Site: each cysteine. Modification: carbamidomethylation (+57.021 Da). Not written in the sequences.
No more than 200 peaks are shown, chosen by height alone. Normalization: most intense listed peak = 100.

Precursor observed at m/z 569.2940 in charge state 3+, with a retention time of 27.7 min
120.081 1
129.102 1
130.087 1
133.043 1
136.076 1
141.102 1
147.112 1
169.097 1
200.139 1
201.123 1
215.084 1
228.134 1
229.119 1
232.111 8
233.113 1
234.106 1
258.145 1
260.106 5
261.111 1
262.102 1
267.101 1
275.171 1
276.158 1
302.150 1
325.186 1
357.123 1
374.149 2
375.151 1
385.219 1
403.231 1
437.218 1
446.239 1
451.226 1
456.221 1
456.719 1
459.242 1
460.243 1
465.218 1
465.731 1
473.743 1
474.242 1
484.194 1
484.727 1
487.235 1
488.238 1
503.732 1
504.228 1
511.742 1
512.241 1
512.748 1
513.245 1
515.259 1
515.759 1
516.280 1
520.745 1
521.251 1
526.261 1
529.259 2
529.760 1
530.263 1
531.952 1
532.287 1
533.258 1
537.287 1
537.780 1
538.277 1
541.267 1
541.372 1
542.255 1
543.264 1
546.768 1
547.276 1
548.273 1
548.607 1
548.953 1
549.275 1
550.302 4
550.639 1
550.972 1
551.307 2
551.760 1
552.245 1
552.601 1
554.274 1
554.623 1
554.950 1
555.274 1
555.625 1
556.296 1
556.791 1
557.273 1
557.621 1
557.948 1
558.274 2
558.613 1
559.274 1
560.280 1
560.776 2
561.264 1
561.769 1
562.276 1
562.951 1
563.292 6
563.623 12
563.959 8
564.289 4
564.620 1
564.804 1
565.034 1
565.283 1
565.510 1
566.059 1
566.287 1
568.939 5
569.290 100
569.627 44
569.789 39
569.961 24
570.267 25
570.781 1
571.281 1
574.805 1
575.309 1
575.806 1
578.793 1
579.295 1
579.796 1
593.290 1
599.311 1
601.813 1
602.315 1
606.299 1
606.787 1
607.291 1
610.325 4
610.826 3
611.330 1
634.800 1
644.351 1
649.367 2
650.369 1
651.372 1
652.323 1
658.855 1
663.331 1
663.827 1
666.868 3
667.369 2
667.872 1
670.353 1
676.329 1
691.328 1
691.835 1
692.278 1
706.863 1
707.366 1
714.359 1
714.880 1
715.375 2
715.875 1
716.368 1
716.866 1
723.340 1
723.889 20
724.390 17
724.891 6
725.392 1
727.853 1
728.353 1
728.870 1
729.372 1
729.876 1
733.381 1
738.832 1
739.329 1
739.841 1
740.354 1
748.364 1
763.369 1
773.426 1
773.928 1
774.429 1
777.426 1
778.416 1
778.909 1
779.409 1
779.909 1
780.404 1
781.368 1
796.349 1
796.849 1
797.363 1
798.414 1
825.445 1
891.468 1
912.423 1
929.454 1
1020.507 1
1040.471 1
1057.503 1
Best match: CVNLAKENQVFQQK (prob. 99%)
Modifications: only the fixed ones | Chemical formula: C73H120N22O23S | Monoisotopic mass: 1704.8617 Da | Precursor error: -0.9 ppm | Observed mass: 1704.860 Da | Residues whose order the peaks leave open: none
Assignments:
120.081: imm(F)
129.102: y1-H2O
130.087: y1-NH3
133.043: a1
147.112: y1
200.139: int. AK
228.134: int. NL
232.111: a2
233.113: a2 13C
258.145: y2-NH3
260.106: b2
261.111: b2 13C
275.171: y2
325.186: y5^2+
357.123: b3-NH3
374.149: b3
375.151: b3 13C
385.219: y3-H2O
403.231: y3
446.239: y7^2+
456.221: b8-H2O^2+
456.719: b8-H2O^2+ 13C
459.242: a4
487.235: b4
488.238: b4 13C
520.745: b9-NH3^2+
521.251: b9-NH3^2+ 13C
529.259: b9^2+
529.760: b9^2+ 13C
530.263: b9^2+ 13C2
532.287: y4-H2O
550.302: y4
551.307: y4 13C
558.274: b5
559.274: b5 13C
563.292: precursor-H2O^3+
563.623: precursor-NH3^3+
563.959: precursor-NH3^3+ 13C
564.289: precursor-NH3^3+ 13C2
564.620: precursor-NH3^3+ 13C3
574.805: y9^2+
575.309: y9^2+ 13C
575.806: y9^2+ 13C2
578.793: b10^2+
579.295: b10^2+ 13C
579.796: b10^2+ 13C2
601.813: y10-NH3^2+
602.315: y10-NH3^2+ 13C
610.325: y10^2+
610.826: y10^2+ 13C
611.330: y10^2+ 13C2
649.367: y5
650.369: y5 13C
651.372: y5 13C2
652.323: b11^2+
666.868: y11^2+
667.369: y11^2+ 13C
667.872: y11^2+ 13C2
714.880: y12-H2O^2+
715.375: y12-NH3^2+
715.875: y12-NH3^2+ 13C
723.889: y12^2+
724.390: y12^2+ 13C
724.891: y12^2+ 13C2
725.392: y12^2+ 13C3
773.426: y13^2+
773.928: y13^2+ 13C
774.429: y13^2+ 13C2
777.426: y6
891.468: y7
912.423: b8-NH3
929.454: b8
1020.507: y8
1040.471: b9-NH3
1057.503: b9

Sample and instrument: Experimental condition: run type: standard. MS2 fragmentation method: HCD. No biological sample was used; the peptides were synthesised.